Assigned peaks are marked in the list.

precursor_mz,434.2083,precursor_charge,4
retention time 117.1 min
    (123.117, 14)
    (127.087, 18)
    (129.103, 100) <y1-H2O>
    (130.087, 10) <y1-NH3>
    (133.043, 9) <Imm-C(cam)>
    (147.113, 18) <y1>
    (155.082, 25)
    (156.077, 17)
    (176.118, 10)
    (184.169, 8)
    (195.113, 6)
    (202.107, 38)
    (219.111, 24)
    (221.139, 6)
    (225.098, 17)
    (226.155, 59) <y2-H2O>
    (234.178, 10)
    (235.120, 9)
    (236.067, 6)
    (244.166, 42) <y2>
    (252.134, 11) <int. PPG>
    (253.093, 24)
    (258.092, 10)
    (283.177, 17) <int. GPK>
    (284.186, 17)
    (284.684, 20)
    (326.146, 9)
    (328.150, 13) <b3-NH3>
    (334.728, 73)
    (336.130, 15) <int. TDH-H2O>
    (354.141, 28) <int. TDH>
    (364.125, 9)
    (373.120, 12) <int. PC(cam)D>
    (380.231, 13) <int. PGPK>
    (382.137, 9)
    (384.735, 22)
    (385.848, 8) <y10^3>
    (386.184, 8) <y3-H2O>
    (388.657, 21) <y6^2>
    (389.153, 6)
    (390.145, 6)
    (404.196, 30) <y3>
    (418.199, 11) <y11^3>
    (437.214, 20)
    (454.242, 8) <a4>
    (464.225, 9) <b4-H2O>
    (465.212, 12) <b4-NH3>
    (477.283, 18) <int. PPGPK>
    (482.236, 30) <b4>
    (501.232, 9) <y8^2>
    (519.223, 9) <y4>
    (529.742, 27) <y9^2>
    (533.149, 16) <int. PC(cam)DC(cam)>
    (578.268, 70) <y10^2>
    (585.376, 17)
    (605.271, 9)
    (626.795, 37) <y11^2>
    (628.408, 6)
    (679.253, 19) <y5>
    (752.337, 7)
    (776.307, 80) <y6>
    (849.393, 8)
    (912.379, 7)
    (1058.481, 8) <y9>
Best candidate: KTDHPPGPKPC(cam)DC(cam)PK
Match confidence: 0.99
Not ruled out: none
Modifications: carbamidomethylation on C11 and carbamidomethylation on C13; Matched intensity: 61%; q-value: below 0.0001

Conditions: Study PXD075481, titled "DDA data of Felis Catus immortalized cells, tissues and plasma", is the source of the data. The sample originates from Felis catus. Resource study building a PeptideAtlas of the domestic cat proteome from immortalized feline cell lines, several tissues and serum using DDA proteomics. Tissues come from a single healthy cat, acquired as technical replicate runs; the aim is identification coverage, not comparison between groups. Experimental condition: material: brain tissue; health: healthy. Protease for the digest: trypsin. The measurements used Q Exactive HF as the mass spectrometer and HCD for fragmentation.